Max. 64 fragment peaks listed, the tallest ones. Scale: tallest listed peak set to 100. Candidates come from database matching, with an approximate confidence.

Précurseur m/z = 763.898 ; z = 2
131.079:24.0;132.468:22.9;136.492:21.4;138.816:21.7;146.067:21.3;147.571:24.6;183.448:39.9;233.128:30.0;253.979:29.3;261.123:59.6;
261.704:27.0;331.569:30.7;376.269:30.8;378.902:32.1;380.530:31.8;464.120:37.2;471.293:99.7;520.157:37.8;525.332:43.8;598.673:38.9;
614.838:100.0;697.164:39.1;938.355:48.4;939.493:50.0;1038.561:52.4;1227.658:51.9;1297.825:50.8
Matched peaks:
471.293: y(4)
939.493: y(8)
1038.561: y(9)
Assignment: VEPYVTYGFPNLK (90%)
Mods: none
Chemical formula: C74H107N15O20
Theoretical neutral mass: 1525.7817 Da
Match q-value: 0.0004
Source protein: Large ribosomal subunit protein uL30y (RPL7B, P60040)
Species: Arabidopsis thaliana
Measured neutral mass: 1525.781 Da
Order not shown by the fragments: V1-Y4, T6-F9, P10-K13

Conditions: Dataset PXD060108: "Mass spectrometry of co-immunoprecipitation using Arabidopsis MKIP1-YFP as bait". The biological material was derived from Arabidopsis thaliana. Sample details: strain: Col-0; extract: anti-YFP co-immunoprecipitate. Digestion enzyme: trypsin. Measurements were performed with Q Exactive as the instrument. Fragment peaks have been charge-reduced to 1+ wherever their charge could be determined.